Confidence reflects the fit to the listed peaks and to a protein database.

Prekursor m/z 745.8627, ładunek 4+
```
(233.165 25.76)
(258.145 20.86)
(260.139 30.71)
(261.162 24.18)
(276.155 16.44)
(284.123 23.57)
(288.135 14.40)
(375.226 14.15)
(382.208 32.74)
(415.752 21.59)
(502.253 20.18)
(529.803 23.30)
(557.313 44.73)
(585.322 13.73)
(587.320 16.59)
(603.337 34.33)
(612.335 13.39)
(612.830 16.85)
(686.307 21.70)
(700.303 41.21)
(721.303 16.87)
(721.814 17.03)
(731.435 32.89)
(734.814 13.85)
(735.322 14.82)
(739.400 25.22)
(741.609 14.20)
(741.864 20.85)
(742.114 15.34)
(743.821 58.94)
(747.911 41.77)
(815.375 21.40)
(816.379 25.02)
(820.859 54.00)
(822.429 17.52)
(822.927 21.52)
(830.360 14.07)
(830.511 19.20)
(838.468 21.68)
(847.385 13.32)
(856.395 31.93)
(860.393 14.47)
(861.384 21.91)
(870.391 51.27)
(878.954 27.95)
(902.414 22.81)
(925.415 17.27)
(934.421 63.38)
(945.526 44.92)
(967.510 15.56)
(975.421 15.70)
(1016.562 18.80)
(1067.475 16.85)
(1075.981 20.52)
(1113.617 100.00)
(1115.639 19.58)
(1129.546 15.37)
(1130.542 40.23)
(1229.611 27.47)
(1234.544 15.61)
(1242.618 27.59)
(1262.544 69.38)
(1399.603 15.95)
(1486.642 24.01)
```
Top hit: TWDWRETGTEHSPGVQPADVKEVVEK - probable, 90%
Modified residues: none; Molecular formula: C131H198N36O44; Cleavages seen: 14 of 25; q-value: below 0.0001; Species: Homo sapiens; Observed mass: 2979.422 Da
Interpreted peaks: 1113.617 is y10, 1262.544 is b10, 934.421 is b16(2+), 743.821 is b12(2+), 820.859 is b14(2+), 870.391 is b15(2+), 945.526 is y8, 557.313 is y10(2+), 747.911 is y14(2+), 700.303 is b11(2+), 603.337 is y5, 731.435 is y6, 382.208 is internal PGVQ, 260.139 is a2, 739.400 is y14-NH3(2+), 1486.642 is b12, 284.123 is internal PAD, 861.384 is b15-H2O(2+), 415.752 is y7(2+), 258.145 is y2-H2O, 741.864 is prec-NH3(4+) 13C, 1075.981 is b19(2+), 1016.562 is y9, 925.415 is b16-H2O(2+), 612.830 is y11-NH3(2+), 1067.475 is b19-NH3(2+), 276.155 is y2, 1399.603 is b11, 1234.544 is a10, 742.114 is prec-NH3(4+) 13C2, 735.322 is b12-H2O(2+) 13C, 288.135 is b2, 741.609 is prec-NH3(4+), 375.226 is y3, 734.814 is b12-H2O(2+), 585.322 is y5-H2O, 612.335 is y11-H2O(2+)

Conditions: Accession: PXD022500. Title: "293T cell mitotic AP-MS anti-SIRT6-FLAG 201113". The sample comes from Homo sapiens. The sample: strain: HEK293T; material: cells; treatment: paclitaxel (mitotic arrest); time: mitosis; medium: DMEM with 10% fetal bovine serum; extract: anti-FLAG immunoprecipitation, in-gel digest. The peptides result from digestion with trypsin. Mass spectrometer Q Exactive HF, fragmentation HCD.